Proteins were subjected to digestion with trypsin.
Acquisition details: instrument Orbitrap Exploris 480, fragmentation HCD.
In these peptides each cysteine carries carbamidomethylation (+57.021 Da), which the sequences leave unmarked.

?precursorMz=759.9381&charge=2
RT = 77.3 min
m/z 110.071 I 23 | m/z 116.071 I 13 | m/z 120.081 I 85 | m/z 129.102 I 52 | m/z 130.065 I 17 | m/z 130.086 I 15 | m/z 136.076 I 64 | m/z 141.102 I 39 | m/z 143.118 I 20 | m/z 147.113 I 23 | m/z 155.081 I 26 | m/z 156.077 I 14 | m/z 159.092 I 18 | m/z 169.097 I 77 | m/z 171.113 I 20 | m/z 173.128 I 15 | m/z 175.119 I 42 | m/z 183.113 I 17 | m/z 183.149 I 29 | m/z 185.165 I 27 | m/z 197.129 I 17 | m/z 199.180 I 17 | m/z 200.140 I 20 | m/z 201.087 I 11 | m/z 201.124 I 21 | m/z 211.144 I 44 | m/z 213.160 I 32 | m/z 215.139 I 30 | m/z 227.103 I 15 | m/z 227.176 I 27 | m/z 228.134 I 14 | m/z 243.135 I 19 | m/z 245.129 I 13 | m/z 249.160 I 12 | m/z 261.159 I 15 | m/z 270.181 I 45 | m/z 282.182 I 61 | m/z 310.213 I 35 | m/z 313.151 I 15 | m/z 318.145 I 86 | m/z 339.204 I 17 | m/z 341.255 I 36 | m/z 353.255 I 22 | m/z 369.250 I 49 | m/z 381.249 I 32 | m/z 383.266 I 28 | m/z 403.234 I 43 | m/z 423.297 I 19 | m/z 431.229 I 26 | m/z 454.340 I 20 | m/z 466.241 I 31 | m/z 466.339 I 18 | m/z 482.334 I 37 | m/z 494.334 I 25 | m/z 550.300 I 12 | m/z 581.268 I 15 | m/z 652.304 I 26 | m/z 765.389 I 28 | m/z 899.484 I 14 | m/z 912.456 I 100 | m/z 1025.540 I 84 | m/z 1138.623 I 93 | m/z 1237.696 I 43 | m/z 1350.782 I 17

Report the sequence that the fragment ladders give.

Taking the precursor at m/z 759.9381 with its charge of 2+, we get a neutral mass of 1517.862 Da.

Start at 19.018 (water plus a proton) and follow the y series from the C-terminus:
y1 175.119: +156.101 = R
y3 466.241: +291.122 = a mass that would fit Q + Y
y4 581.268: +115.027 = D
y5 652.304: +71.036 = A
y6 765.389: +113.085 = L/I
y7 912.456: +147.067 = F
y8 1025.540: +113.084 = L/I
y9 1138.623: +113.083 = L/I
y10 1237.696: +99.073 = V
y11 1350.782: +113.086 = L/I
From the last y ion to the intact peptide (MH+): 168.09 = a mass that would fit A + P

Beginning at a proton (1.007), read the b ions from the N-terminus:
b2 169.097: +168.090 = a mass that would fit A + P
b3 282.182: +113.085 = L/I
b4 381.249: +99.067 = V
b5 494.334: +113.085 = L/I

So far the sequence reads (168.090 Da)LVLLFLAD(291.122 Da)R, with masses in place of the unread parts. L is written for L/I.

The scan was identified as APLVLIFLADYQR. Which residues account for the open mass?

AP accounts for the 168.090 gap (calc. 168.090).
YQ accounts for the 291.122 gap (calc. 291.122).
Whole peptide: calculated 1517.861 Da, measured 1517.862.

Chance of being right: 99%
Fragment matches:
120.081 imm. F
136.076 imm. Y
141.102 a2
169.097 b2
175.119 y1
183.149 int PL-CO
185.165 int LV-CO
199.180 int LI-CO
211.144 int PL
213.160 int LV
227.176 int LI
261.159 int IF
282.182 b3
310.213 int PLV
353.255 a4
381.249 b4
423.297 int PLVL
466.241 y3
466.339 a5
494.334 b5
581.268 y4
652.304 y5
765.389 y6
912.456 y7
1025.540 y8
1138.623 y9
1237.696 y10
1350.782 y11